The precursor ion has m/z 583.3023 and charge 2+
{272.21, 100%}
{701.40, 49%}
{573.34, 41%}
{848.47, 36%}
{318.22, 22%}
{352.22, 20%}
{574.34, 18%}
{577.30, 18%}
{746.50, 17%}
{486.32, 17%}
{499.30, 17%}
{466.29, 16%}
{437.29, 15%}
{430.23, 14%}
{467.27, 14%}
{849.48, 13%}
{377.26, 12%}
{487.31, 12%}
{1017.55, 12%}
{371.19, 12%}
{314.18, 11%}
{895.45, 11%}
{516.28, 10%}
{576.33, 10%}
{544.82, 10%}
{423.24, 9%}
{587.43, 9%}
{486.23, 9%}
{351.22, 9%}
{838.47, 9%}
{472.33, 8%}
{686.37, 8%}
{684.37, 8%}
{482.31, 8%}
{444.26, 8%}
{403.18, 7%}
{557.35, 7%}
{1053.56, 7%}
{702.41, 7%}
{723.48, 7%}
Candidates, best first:
1. LGFFQSVDPR (99%)
Modified residues: none; Error: -2.3 ppm; Matched intensity: 50%; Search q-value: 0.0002; Protein: Protein CCC1 (CCC1, P47818); Residues: 90-99; Protein's organism: Saccharomyces cerevisiae; Observed mass: 1164.590 Da; Order taken from the database: L1-F3, V7-D8, P9-R10
Peaks accounted for: 272.21 y2, 701.40 y6, 573.34 y5, 848.47 y7, 318.22 b3, 486.32 y4, 437.29 a4, 849.48 y7 M+1, 576.33 b5-NH3, 351.22 y6^2, 684.37 y6-NH3, 702.41 y6 M+1

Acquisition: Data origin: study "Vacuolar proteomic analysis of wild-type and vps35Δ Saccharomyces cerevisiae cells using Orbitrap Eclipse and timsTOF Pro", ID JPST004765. Origin (species): Saccharomyces cerevisiae. Recorded for this sample: strain: BY4741; material: isolated vacuoles; genotype: wild type; time: stationary phase. Proteins were digested with trypsin. The fragment scans are low resolution (about ±0.5 m/z).